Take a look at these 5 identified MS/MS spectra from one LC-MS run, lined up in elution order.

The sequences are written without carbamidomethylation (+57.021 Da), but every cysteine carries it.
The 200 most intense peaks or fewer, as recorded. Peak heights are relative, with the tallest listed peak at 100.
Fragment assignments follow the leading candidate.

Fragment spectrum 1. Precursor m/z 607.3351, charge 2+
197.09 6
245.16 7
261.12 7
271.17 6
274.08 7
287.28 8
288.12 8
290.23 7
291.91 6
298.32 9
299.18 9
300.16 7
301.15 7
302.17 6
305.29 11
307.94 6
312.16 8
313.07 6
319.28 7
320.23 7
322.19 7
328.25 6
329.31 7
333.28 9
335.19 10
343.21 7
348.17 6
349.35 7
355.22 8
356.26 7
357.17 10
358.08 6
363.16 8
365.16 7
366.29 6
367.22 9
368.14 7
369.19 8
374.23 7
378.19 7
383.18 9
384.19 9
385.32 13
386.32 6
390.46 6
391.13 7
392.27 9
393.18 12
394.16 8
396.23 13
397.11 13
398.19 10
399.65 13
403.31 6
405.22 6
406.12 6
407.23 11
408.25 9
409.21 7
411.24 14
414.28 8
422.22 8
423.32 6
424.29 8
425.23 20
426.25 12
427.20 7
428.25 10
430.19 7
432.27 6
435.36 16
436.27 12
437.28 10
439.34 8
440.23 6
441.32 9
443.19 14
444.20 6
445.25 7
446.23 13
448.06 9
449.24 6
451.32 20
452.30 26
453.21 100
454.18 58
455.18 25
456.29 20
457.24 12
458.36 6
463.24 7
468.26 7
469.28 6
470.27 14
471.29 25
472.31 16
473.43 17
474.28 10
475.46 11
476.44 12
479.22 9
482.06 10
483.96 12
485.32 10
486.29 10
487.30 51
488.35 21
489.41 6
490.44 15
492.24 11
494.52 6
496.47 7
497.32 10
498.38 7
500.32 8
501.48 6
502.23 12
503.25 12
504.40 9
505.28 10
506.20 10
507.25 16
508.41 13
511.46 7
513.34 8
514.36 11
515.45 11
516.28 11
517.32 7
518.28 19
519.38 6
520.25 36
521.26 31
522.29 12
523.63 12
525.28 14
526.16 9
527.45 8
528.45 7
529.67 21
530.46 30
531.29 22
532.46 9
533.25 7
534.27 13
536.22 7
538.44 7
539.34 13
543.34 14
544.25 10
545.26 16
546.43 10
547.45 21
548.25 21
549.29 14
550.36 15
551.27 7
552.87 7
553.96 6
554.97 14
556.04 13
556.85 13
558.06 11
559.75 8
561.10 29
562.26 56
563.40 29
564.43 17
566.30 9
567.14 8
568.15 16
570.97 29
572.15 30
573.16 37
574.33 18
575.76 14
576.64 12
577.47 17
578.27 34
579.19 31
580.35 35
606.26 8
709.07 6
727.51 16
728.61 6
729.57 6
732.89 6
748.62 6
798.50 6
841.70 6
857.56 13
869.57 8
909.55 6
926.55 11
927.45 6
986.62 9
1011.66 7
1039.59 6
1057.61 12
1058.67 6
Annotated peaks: y5 (487.30); b10++ or y10-H2O++ (520.25); b5-H2O (580.35); y5 M+1 (488.35); b6 (727.51); y8 (857.56); y10 (1057.61); b9 (926.55); b3 (357.17); b4 (485.32); y9 (986.62); b8 (869.57); b4-NH3 (468.26); b6 M+1 (728.61); y10 M+1 (1058.67); b7 (798.50); b9 M+1 (927.45)
Plausible peptides: {"RAEQLEAAGLR": 0.90}
Elemental formula: C50H88N18O17 | Share of listed intensity explained: 11% | Backbone bonds with an ion: 8 of 10 | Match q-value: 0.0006

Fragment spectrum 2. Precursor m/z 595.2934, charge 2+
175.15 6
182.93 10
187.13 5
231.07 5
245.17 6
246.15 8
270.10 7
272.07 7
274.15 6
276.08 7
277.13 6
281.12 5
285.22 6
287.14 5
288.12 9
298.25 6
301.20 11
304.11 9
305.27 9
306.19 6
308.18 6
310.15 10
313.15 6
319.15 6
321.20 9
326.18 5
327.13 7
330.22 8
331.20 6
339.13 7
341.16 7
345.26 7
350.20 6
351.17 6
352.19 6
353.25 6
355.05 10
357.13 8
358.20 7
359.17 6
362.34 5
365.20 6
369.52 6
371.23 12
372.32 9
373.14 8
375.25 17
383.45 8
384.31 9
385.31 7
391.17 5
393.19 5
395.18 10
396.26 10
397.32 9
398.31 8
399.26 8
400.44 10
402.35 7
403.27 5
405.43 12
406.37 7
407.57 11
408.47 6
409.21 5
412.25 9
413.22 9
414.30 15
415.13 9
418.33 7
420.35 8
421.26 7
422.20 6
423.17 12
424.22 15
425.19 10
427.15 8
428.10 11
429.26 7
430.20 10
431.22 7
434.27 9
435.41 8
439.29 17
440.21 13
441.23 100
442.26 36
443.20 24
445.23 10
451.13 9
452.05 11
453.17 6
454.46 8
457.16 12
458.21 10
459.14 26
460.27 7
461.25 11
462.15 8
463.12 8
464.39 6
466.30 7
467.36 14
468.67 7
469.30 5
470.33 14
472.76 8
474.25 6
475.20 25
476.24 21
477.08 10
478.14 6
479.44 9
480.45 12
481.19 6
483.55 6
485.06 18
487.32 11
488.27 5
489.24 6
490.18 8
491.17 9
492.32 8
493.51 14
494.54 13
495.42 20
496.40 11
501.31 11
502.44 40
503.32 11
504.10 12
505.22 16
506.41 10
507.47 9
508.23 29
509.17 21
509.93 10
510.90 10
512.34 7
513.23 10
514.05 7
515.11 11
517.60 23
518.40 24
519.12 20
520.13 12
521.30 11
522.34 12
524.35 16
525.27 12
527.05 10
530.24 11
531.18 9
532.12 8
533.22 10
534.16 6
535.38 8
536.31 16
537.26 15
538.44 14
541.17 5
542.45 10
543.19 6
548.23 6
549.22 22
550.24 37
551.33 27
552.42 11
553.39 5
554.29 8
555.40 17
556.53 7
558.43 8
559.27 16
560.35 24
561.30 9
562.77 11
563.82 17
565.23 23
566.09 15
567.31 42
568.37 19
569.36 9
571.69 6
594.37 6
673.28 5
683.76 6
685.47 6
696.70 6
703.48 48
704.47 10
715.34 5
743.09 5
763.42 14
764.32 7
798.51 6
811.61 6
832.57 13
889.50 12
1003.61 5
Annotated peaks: y6 (703.48); y9++ (502.44); y3 (375.25); y7 (832.57); y8 (889.50); b5 (487.32); b3 (301.20); y6 M+1 (704.47); y2 (288.12); b4-NH3 (341.16); y1 (175.15); b2 (187.13); y9 (1003.61)
Plausible peptides: {"GENGEINTSLR": 0.90}
Elemental formula: C47H80N16O20 | Share of listed intensity explained: 9% | Backbone bonds with an ion: 7 of 10 | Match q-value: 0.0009

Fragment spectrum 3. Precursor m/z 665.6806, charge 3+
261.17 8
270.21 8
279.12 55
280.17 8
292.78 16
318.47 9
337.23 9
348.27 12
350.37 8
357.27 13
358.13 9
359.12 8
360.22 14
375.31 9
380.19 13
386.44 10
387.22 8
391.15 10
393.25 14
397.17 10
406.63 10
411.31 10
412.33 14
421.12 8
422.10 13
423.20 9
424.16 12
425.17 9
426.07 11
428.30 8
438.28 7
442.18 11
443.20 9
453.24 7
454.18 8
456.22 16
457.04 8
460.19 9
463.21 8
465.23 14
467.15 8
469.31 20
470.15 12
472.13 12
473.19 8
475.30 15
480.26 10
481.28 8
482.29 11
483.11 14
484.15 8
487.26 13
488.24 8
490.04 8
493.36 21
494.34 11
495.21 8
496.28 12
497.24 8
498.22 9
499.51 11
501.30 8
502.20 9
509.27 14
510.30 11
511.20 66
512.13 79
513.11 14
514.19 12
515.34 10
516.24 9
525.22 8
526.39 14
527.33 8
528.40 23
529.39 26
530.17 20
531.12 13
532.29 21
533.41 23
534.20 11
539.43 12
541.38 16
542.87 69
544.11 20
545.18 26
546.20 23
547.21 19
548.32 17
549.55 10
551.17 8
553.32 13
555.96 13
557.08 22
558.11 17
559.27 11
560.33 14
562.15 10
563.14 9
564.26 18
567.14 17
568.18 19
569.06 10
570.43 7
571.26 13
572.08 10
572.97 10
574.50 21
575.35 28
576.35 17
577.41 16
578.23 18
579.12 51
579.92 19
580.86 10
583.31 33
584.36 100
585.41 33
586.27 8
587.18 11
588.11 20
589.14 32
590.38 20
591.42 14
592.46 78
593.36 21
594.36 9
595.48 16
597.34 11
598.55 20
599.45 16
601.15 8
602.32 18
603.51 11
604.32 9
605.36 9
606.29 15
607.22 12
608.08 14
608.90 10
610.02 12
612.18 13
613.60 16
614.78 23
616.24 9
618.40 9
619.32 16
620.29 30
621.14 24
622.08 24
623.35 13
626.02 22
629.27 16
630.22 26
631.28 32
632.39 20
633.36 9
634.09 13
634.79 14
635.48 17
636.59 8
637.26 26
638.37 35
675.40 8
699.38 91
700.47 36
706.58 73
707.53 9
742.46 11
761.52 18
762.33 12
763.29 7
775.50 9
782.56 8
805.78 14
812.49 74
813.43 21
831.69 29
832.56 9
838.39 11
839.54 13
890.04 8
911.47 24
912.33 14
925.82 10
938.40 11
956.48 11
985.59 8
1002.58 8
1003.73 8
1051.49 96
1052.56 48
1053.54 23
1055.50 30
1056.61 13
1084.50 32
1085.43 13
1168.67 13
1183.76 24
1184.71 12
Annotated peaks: y6 (584.36); y7 (699.38); b11++ (592.46); y8 (812.49); b13++ (706.58); b10++ (542.87); b3-H2O (279.12); y7 M+1 (700.47); y6 M+1 (585.41); b11-H2O++ (583.31); b10 (1084.50); y9 (911.47); y8 M+1 (813.43); b9++ (493.36); y9 M+1 (912.33); y5 (487.26); b10 M+1 (1085.43); b5 (525.22)
Plausible peptides: {"KPADITDEDVVIDPTPAAK": 0.99}
Elemental formula: C87H143N21O32 | Share of listed intensity explained: 22% | Backbone bonds with an ion: 7 of 18 | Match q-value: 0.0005

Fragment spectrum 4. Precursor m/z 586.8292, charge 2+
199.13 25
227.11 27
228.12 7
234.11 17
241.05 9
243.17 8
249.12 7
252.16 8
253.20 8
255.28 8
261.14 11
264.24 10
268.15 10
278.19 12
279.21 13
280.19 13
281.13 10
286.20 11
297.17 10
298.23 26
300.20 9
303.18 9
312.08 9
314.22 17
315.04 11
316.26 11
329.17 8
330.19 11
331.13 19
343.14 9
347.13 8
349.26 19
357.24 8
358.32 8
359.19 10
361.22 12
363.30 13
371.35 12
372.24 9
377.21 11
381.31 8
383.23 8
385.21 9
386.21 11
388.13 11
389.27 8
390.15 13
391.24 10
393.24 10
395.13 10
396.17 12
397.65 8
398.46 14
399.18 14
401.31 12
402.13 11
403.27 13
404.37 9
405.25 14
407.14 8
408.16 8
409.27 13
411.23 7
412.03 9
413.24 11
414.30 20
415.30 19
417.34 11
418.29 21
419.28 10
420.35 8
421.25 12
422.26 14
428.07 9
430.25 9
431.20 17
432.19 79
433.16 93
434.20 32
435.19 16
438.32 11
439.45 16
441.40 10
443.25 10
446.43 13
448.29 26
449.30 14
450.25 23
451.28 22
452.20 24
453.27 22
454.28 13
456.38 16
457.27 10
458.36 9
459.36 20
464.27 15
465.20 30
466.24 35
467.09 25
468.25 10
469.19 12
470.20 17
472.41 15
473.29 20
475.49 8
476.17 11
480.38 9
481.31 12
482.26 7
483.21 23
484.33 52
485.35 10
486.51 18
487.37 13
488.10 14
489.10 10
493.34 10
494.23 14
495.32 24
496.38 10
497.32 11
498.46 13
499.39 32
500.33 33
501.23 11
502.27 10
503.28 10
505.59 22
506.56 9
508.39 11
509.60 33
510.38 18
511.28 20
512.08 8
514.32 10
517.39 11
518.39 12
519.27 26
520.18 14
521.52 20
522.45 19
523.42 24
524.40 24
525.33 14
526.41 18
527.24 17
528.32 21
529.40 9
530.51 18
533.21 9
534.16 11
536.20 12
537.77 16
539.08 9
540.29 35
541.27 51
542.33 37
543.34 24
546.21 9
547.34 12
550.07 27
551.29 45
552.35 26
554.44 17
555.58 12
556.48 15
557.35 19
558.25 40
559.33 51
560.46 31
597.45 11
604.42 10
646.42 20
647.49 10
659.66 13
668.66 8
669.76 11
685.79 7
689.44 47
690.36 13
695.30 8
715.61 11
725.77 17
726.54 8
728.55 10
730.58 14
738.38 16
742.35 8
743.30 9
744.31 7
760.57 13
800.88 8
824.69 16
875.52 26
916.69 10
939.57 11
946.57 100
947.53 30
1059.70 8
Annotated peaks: y10 (946.57); b5 (484.33); y7 (689.44); b5-H2O (466.24); y10 M+1 (947.53); y5 (519.27); y9 (875.52); b3 (298.23); y4 (448.29); y3 (349.26); y2 (234.11); y7 M+1 (690.36); b6 (597.45); b4 (413.24); b10 (939.57); b5 M+1 (485.35); y11 (1059.70); y8-H2O (742.35)
Plausible peptides: {"ILADAIGAVDSK": 0.99}
Elemental formula: C51H89N13O18 | Share of listed intensity explained: 15% | Backbone bonds with an ion: 10 of 11 | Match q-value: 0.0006

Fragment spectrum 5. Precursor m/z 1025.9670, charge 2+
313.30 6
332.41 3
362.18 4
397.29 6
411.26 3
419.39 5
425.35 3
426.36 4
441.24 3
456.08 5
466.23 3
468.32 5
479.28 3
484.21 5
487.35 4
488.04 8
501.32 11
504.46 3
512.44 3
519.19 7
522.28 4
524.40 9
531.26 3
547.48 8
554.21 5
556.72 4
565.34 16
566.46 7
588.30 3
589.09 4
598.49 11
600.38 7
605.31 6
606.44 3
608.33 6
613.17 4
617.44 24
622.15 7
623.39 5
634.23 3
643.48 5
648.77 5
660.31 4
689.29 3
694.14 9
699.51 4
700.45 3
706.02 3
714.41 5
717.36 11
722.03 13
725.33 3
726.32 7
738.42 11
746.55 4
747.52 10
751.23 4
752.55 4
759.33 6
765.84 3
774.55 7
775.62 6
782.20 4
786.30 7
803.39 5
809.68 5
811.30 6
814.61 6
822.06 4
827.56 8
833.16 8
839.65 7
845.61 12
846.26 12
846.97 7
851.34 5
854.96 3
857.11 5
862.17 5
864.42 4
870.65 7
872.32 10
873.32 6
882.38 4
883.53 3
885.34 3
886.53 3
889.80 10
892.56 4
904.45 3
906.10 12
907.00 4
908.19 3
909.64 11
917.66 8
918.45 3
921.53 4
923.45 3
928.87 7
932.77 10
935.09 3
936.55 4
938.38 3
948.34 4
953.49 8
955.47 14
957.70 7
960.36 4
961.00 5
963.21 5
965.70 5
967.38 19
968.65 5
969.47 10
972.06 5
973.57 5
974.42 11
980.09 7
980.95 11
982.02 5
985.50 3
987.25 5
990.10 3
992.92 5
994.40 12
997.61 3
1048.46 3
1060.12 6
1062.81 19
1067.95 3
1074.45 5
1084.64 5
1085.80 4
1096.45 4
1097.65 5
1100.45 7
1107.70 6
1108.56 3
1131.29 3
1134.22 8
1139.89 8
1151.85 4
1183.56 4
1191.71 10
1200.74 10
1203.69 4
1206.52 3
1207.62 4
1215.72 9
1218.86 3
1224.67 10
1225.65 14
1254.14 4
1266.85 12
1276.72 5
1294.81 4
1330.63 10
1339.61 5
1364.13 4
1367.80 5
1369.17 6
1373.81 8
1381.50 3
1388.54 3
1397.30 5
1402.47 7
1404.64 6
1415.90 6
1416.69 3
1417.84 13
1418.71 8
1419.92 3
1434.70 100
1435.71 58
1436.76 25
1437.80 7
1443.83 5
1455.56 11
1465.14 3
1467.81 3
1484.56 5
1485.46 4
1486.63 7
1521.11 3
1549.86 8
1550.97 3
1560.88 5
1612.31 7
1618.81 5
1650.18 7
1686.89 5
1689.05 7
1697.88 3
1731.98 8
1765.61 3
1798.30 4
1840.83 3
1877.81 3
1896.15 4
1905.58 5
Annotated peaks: y13 (1434.70); y13 M+1 (1435.71); b6 (617.44); y9 (967.38); y5 (565.34); b9 (955.47); y11 (1224.67); y6 (694.14); b8 (827.56); b14 (1486.63); y5 M+1 (566.46); y4 (468.32); b10 (1084.64); y15 (1618.81); b13-H2O (1339.61); b7 (714.41); b10 M+1 (1085.80); y10 (1096.45); y11-H2O (1206.52)
Plausible peptides: {"ADMDALPLQEESGEPFSSK": 0.99}
Elemental formula: C87H135N21O34S | Share of listed intensity explained: 23% | Backbone bonds with an ion: 9 of 18 | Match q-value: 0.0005

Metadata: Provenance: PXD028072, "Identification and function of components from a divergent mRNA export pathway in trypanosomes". In terms of species, the sample is from Trypanosoma cruzi Dm28c. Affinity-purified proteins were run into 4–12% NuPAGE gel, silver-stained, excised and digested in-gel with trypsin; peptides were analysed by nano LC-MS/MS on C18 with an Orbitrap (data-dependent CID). Sample details: strain: Dm28c; genotype: wild type. Digestion of the proteins employed trypsin. The instrument in this experiment was LTQ Orbitrap XL ETD. The fragment scans are low resolution (about ±0.5 m/z).